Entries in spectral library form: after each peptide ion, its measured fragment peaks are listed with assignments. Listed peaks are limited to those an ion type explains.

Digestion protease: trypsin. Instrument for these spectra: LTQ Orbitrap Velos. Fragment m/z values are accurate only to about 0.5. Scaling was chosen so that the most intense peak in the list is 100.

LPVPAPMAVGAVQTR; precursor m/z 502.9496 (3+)
add_peak(276.23, 14.98)(y2) add_peak(316.38, 23.56)(y6^2+) add_peak(365.84, 24.40)(y7^2+)
add_peak(389.41, 21.22)(b8^2+ or b4-18) add_peak(404.33, 42.68)(y3) add_peak(438.92, 68.90)(b9^2+)
add_peak(467.53, 91.55)(b10^2+) add_peak(552.54, 73.19)(b12^2+) add_peak(574.45, 31.18)(y5)
add_peak(599.68, 17.07)(y12^2+) add_peak(616.53, 16.15)(b13^2+) add_peak(631.50, 100.00)(y6)
add_peak(632.49, 27.83)(y6 iso1) add_peak(777.49, 71.58)(b8) add_peak(778.47, 20.10)(b8 iso1)
add_peak(876.53, 17.31)(b9) add_peak(933.56, 19.53)(b10)
P(correct): 0.99

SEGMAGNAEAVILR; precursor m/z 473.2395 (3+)
add_peak(175.15, 14.42)(y1) add_peak(288.21, 58.20)(y2) add_peak(386.43, 13.18)(y7^2+)
add_peak(401.34, 100.00)(y3) add_peak(402.34, 19.45)(y3 iso1) add_peak(424.38, 32.79)(b9^2+)
add_peak(443.43, 15.12)(y8^2+) add_peak(459.67, 37.01)(b10^2+) add_peak(500.45, 48.90)(y4)
add_peak(501.43, 14.23)(y4 iso1) add_peak(507.59, 13.44)(y10^2+) add_peak(509.40, 39.62)(b11^2+)
add_peak(565.79, 21.30)(b12^2+) add_peak(571.45, 61.38)(y5) add_peak(572.45, 22.09)(y5 iso1)
add_peak(622.52, 17.07)(b13^2+) add_peak(647.21, 13.26)(b7) add_peak(700.49, 21.42)(y6)
add_peak(718.41, 20.35)(b8) add_peak(847.42, 16.85)(b9) add_peak(918.44, 17.70)(b10)
P(correct): 0.99

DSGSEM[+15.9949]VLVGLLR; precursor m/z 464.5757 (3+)
add_peak(175.10, 8.94)(y1) add_peak(288.19, 9.59)(y2) add_peak(335.73, 12.18)(y6^2+)
add_peak(401.32, 16.50)(y3) add_peak(418.26, 61.38)(b8^2+) add_peak(458.31, 100.00)(y4)
add_peak(459.30, 14.59)(y4 iso1) add_peak(496.32, 13.44)(b10^2+) add_peak(552.73, 9.14)(b11^2+)
add_peak(557.39, 76.95)(y5) add_peak(558.39, 24.08)(y5 iso1) add_peak(595.49, 99.07)(y11^2+)
add_peak(609.56, 8.36)(b12^2+) add_peak(722.20, 38.35)(b7) add_peak(723.32, 9.86)(b7 iso1)
add_peak(835.30, 34.11)(b8) add_peak(836.34, 11.97)(b8 iso1)
P(correct): 0.99